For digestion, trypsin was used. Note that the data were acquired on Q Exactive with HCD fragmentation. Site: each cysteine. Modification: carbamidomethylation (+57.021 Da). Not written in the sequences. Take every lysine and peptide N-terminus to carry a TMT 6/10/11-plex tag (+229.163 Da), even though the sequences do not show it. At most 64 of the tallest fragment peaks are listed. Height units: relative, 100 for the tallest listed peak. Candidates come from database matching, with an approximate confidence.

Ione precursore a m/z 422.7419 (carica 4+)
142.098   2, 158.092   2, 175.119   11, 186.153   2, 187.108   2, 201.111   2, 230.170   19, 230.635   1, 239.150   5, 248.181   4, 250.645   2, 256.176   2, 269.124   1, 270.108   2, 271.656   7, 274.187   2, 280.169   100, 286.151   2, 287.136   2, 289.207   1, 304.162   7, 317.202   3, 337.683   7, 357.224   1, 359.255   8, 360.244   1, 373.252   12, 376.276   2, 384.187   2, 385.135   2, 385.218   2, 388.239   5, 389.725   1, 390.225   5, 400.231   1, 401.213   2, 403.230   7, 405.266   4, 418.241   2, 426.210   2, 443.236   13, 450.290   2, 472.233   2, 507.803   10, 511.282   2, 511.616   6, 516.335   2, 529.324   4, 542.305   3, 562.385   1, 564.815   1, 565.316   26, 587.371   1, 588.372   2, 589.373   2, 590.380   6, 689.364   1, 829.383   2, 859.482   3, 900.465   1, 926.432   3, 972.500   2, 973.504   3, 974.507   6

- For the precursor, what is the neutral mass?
  Evaluating 4 × (m/z − 1.00728) gives 1686.938 Da.

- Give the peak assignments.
  175.119: y1+ +R
304.162: y2+ +E
230.635: y3++ +R
280.169: y4++ +V
337.683: y5++ +D
472.233: y8++ +PGD
317.202: b1+ +S
388.239: b2+ +A
373.252: b3++ +K
450.290: b5++ +PG
507.803: b6++ +D
565.316: b7++ +D
158.092: y1-NH3+
286.151: y2-H2O+
287.136: y2-NH3+
443.236: y3-NH3+
542.305: y4-NH3+
271.656: y4-NH3++
829.383: y7-NH3+
926.432: y8-NH3+
289.207: a1+
360.244: a2+
418.241: p-H2O++++
256.176: VR internal
270.108: PGD internal
385.135: PGDD internal
385.218: VRE internal
230.170: cleaved tag

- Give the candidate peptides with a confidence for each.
  SAKPGDDVRER
Confidence in the match: confident, 99%